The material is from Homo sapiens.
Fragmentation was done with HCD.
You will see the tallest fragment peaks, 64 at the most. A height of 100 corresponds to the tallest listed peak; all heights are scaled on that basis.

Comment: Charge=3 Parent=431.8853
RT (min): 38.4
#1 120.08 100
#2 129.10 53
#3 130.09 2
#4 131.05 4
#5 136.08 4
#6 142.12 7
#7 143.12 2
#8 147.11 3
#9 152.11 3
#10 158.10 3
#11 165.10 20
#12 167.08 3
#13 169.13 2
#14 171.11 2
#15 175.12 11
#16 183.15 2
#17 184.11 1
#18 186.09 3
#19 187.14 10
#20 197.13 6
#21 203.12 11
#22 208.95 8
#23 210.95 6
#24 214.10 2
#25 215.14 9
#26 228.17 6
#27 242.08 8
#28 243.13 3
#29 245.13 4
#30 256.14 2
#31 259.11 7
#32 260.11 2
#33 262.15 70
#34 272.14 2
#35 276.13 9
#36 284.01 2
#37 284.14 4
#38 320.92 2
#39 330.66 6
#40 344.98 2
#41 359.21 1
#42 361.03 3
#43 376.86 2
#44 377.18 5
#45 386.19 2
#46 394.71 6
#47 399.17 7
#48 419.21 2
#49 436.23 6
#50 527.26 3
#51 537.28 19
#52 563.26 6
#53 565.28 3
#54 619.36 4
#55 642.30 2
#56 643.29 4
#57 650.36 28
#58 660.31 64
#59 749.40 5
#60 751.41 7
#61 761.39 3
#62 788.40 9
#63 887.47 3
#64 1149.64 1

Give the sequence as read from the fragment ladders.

Precursor (3+) at m/z 431.8853: neutral mass 1292.634 Da.

The y ladder begins at 19.018 (water plus a proton) and is read from the C-terminus:
y1 175.12: +156.10 = R
y2 262.15: +87.03 = S
y3 377.18: +115.03 = D
y4 563.26: +186.08 = W
y5 660.31: +97.05 = P
y6 788.40: +128.09 = K
y7 887.47: +99.07 = V
From the final y ion to the full peptide (MH+): 406.17 = a stretch of undetermined residues

Partial sequence: <gap 406.17>VKPWDSR.

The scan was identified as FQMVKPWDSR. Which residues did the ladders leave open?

Gap 406.17 -> FQM (406.167)
Whole peptide: calculated 1292.634 Da, measured 1292.634.

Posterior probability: 0.99
Peak annotations:
175.12	y(1)
262.15	y(2)
377.18	y(3)
563.26	y(4)
660.31	y(5)
330.66	y(5)²⁺
788.40	y(6)
394.71	y(6)²⁺
887.47	y(7)
276.13	b(2)
245.13	y(2)-NH3
642.30	y(5)-H2O
643.29	y(5)-NH3
386.19	y(6)-NH3²⁺
565.28	y(9)-NH3²⁺
259.11	b(2)-NH3
228.17	int. VK
256.14	int. PW-CO
260.11	int. QM
284.14	int. PW
399.17	int. PWD
527.26	int. KPWD
120.08	imm(F)